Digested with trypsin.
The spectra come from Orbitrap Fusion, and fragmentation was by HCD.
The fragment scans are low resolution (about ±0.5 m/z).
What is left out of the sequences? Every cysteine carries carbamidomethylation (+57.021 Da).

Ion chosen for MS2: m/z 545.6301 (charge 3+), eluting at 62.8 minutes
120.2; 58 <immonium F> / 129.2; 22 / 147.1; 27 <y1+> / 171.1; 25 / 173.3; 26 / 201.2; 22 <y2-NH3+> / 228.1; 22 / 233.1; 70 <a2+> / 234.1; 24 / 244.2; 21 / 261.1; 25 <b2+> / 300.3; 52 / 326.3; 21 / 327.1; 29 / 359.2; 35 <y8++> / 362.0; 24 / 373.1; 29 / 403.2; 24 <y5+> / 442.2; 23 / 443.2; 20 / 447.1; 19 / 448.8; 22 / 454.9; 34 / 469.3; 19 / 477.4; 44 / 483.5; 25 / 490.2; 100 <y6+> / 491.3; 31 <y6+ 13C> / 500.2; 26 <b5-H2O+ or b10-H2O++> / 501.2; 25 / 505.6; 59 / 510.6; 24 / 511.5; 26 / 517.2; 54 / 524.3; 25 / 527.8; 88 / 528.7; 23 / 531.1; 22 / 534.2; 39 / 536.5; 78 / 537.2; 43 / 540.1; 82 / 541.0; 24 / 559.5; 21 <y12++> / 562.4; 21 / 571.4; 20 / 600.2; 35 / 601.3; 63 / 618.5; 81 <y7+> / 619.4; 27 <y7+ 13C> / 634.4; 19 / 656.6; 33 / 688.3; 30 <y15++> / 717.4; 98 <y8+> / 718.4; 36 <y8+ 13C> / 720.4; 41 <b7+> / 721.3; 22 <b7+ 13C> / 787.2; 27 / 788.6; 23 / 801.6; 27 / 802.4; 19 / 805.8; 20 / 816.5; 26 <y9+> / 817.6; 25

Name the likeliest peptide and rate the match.
FISLGSDVVVQSGAGAK
How sure: 99%

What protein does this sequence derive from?
NAD(P) transhydrogenase subunit alpha part 1 (BK022_05945, A0A1S1P313), residues 26 to 42; it is shared, with other genes numbering 1.

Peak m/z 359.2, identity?
The peak at m/z 359.2 is the ion y8++, which here means the last 8 residues (VQSGAGAK), charge 2+.

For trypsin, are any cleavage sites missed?
Count: 0.

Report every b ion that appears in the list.
b2 and b7.